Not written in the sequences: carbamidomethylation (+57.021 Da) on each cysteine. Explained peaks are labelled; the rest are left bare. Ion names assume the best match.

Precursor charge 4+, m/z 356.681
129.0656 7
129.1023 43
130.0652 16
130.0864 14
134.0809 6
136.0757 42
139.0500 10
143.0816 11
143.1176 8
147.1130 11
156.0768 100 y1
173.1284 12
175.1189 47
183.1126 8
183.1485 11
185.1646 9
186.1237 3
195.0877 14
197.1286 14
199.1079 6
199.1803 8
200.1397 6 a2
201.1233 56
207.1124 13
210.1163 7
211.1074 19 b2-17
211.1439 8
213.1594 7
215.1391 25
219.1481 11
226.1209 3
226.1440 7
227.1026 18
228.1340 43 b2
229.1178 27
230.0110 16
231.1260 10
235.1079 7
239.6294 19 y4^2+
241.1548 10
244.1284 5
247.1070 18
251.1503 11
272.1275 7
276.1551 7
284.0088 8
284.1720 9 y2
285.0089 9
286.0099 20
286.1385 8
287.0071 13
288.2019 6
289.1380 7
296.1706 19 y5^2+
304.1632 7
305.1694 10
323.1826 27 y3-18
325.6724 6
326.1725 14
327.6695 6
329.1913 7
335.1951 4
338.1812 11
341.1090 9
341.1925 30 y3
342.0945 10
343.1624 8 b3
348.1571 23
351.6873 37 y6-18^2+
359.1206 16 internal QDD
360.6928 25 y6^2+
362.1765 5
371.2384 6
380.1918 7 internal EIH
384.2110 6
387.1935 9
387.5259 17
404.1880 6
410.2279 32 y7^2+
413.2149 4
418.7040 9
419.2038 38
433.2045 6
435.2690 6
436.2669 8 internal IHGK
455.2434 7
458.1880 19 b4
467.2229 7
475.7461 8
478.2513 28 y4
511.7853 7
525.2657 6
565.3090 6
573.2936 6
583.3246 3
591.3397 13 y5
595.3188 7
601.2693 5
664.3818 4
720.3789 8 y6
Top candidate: VQDDFVEIHGKH
Estimated probability: 99%
Mods: none; Calculated monoisotopic mass: 1422.6892 Da; Order not shown by the fragments: V1-Q2

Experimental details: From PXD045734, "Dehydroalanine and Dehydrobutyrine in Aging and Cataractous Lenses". The sample derives from Homo sapiens. Experimental condition: material: lens fiber cells; extract: urea-insoluble fraction; lens region: outer nucleus. Peptides were produced with trypsin as the protease. Instrument = Q Exactive; fragmentation = HCD.